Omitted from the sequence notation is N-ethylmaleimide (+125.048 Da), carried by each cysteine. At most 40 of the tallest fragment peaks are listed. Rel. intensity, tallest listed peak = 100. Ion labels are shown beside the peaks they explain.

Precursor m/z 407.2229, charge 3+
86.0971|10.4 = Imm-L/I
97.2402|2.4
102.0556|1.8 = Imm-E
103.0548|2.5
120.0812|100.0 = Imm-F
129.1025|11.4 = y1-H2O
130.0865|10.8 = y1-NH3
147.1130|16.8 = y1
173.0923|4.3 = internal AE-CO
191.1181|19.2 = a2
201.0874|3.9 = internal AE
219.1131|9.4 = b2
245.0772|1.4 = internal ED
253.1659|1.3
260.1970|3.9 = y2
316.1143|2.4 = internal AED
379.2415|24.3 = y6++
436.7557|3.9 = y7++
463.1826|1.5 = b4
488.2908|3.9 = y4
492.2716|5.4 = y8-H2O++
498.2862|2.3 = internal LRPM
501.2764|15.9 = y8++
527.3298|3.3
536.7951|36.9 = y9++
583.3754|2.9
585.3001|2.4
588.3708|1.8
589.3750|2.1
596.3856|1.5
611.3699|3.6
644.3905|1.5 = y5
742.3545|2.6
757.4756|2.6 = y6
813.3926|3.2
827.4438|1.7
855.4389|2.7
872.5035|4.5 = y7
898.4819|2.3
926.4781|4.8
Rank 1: FAEDLRPMLK
Posterior probability: 99%
PTMs: none
Monoisotopic mass: 1218.6431 Da
Mass error: +3.1 ppm
Matched intensity: 88%
Backbone bonds with an ion: 8 of 9
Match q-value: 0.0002
Source protein: LD05247p (Dmel\CG8839, Q7K2E1)

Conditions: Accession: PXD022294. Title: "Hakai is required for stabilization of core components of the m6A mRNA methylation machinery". Species sampled: Drosophila melanogaster. Experimental condition: strain: S2R+; material: cells; silac mix: Hakai knockdown (heavy) vs lacZ control knockdown (light), forward. Proteolysis was carried out with trypsin. For these measurements the instrument was Q Exactive Plus and fragmentation was done by HCD.